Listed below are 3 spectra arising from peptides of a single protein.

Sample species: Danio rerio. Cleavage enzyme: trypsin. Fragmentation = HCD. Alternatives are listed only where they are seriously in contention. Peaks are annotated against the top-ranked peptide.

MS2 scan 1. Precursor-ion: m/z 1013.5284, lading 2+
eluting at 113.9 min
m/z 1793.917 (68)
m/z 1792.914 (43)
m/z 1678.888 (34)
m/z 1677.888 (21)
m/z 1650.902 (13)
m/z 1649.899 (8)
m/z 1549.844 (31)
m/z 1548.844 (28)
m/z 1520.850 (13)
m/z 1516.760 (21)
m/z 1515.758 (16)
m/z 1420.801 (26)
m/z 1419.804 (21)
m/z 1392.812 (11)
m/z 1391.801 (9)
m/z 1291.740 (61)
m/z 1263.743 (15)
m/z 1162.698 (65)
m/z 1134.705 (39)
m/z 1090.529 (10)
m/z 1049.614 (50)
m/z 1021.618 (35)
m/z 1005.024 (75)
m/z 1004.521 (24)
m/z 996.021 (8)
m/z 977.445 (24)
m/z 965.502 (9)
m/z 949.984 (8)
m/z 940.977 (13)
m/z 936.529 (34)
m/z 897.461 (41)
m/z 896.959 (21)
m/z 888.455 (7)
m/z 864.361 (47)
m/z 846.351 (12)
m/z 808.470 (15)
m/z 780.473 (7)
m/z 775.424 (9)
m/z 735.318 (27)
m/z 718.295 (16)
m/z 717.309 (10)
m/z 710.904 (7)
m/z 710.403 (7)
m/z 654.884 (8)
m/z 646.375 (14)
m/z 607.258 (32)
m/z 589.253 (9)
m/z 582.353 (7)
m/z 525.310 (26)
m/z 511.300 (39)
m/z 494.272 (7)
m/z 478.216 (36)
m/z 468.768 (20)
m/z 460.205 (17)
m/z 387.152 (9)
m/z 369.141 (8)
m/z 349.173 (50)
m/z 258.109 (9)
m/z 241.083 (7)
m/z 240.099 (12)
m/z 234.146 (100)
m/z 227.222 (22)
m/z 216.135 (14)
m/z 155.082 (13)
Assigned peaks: 234.146 [y2 +SK] | 349.173 [y3 +D] | 478.216 [y4 +E] | 607.258 [y5 +E] | 735.318 [y6 +Q] | 864.361 [y7 +E] | 977.445 [y8 +I] | 1090.529 [y9 +I] | 1515.758 [y13] | 155.082 [b2 +PG] | 511.300 [b5 +VTR] | 808.470 [b8 +PSL] | 936.529 [b9 +Q] | 468.768 [b9 2+] | 1049.614 [b10 +I] | 525.310 [b10 2+] | 1162.698 [b11 +I] | 1291.740 [b12 +E] | 646.375 [b12 2+] | 1419.804 [b13 +Q] | 710.403 [b13 2+] | 1548.844 [b14 +E] | 1677.888 [b15 +E] | 1792.914 [b16 +D] | 896.959 [b16 2+] | 216.135 [y2-H2O] | 460.205 [y4-H2O] | 589.253 [y5-H2O] | 717.309 [y6-H2O] | 718.295 [y6-NH3] | 846.351 [y7-H2O] | 494.272 [b5-NH3] | 888.455 [b16-NH3 2+] | 780.473 [a8] | 1021.618 [a10] | 1134.705 [a11] | 1263.743 [a12] | 1391.801 [a13] | 1520.850 [a14] | 1649.899 [a15] | 1004.521 [parent-H2O 2+] | 1005.024 [parent-NH3 2+] | 240.099 [internal EQ-H2O] | 258.109 [internal EQ] | 369.141 [internal EQE-H2O] | 387.152 [internal EQE] | 710.904 [b13 2+ iso1] | 897.461 [b16 2+ iso1] | 1392.812 [a13 iso1] | 1420.801 [b13 iso1] | 1516.760 [y13 iso1] | 1549.844 [b14 iso1] | 1650.902 [a15 iso1] | 1678.888 [b15 iso1] | 1793.917 [b16 iso1]
First choice: PGVTRPSLQIIEQEEDSK
ID confidence: 0.99
Alternatives: none close

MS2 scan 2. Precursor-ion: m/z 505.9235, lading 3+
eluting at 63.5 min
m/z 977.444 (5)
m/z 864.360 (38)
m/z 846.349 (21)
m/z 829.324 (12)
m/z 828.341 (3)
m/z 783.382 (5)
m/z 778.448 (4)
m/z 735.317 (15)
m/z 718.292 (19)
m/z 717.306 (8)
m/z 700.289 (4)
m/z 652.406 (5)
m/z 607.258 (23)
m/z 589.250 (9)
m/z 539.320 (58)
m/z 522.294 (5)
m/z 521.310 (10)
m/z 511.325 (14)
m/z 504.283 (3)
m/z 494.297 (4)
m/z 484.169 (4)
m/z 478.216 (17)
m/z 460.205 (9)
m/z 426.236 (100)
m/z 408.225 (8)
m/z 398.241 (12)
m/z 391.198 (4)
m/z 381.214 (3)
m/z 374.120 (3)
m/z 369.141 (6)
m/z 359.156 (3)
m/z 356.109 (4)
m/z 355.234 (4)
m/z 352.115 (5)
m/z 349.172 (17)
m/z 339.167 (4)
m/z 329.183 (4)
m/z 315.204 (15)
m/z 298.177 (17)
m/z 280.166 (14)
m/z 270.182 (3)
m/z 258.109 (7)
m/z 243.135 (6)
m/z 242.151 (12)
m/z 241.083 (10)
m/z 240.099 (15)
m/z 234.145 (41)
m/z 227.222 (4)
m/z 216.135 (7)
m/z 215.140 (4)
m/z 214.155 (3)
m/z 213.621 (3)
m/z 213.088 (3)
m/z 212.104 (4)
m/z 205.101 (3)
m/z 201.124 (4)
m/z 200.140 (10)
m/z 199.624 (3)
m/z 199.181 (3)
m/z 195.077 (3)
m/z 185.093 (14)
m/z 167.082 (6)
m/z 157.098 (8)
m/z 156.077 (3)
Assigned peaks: 234.145 [y2 +SK] | 349.172 [y3 +D] | 478.216 [y4 +E] | 607.258 [y5 +E] | 735.317 [y6 +Q] | 864.360 [y7 +E] | 977.444 [y8 +I] | 185.093 [b2 +PS] | 298.177 [b3 +L] | 426.236 [b4 +Q] | 539.320 [b5 +I] | 652.406 [b6 +I] | 216.135 [y2-H2O] | 460.205 [y4-H2O] | 589.250 [y5-H2O] | 717.306 [y6-H2O] | 718.292 [y6-NH3] | 359.156 [y6-H2O 2+] | 846.349 [y7-H2O] | 167.082 [b2-H2O] | 280.166 [b3-H2O] | 408.225 [b4-H2O] | 521.310 [b5-H2O] | 522.294 [b5-NH3] | 157.098 [a2] | 270.182 [a3] | 398.241 [a4] | 511.325 [a5] | 201.124 [internal SL] | 214.155 [internal LQ-CO] | 215.140 [internal IE-CO] | 240.099 [internal EQ-H2O] | 242.151 [internal LQ] | 243.135 [internal IE] | 258.109 [internal EQ] | 329.183 [internal SLQ] | 355.234 [internal LQI] | 356.109 [internal EED-H2O] | 374.120 [internal EED]
First choice: PSLQIIEQEEDSK
ID confidence: 0.99
Alternatives: none close

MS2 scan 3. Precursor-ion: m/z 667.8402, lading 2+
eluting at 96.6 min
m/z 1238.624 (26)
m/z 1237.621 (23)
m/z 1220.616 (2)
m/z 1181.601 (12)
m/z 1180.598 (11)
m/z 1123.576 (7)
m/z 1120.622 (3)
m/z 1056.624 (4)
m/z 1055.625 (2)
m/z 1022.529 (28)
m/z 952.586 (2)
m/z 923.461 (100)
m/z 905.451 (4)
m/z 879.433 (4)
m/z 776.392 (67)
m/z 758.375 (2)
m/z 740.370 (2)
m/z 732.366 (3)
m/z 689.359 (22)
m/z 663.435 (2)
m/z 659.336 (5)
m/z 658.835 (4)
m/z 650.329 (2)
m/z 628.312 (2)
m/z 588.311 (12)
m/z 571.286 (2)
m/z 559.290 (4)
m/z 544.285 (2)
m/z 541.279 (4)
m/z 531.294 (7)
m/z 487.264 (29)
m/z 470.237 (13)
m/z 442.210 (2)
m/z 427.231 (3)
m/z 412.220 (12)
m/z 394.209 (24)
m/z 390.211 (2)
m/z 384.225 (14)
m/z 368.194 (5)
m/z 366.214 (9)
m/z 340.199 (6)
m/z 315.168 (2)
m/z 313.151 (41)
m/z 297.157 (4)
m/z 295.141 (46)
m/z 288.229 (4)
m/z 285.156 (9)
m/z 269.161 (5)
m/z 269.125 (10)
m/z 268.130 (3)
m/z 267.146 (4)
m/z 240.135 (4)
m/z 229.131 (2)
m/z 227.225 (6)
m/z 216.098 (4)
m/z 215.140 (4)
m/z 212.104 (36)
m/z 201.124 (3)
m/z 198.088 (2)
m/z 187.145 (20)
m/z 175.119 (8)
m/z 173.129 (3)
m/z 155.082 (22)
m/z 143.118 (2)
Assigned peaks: 175.119 [y1 +R] | 390.211 [y4 +GGT] | 487.264 [y5 +P] | 588.311 [y6 +T] | 689.359 [y7 +T] | 776.392 [y8 +S] | 923.461 [y9 +F] | 1022.529 [y10 +V] | 1123.576 [y11 +T] | 1180.598 [y12 +G] | 1237.621 [y13 +G] | 155.082 [b2 +PG] | 212.104 [b3 +G] | 313.151 [b4 +T] | 412.220 [b5 +V] | 559.290 [b6 +F] | 470.237 [y5-NH3] | 571.286 [y6-NH3] | 758.375 [y8-H2O] | 905.451 [y9-H2O] | 295.141 [b4-H2O] | 394.209 [b5-H2O] | 541.279 [b6-H2O] | 628.312 [b7-H2O] | 285.156 [a4] | 384.225 [a5] | 531.294 [a6] | 658.835 [parent-H2O 2+] | 173.129 [internal TV-CO] | 198.088 [internal GGT-H2O] | 201.124 [internal TV] | 216.098 [internal GGT] | 315.168 [internal GGTV] | 659.336 [parent-H2O 2+ iso1] | 1181.601 [y12 iso1] | 1238.624 [y13 iso1]
First choice: PGGTVFSTTPGGTR
ID confidence: 0.99
Alternatives: none close

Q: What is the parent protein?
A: Eukaryotic translation initiation factor 4E-binding protein 3 (eif4ebp3, Q5U3D2).

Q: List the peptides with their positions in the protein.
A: PGGTVFSTTPGGTR (33-46), PGVTRPSLQIIEQEEDSK (74-91), PSLQIIEQEEDSK (79-91).

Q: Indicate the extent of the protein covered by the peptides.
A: They cover 32 of 104 residues (31%).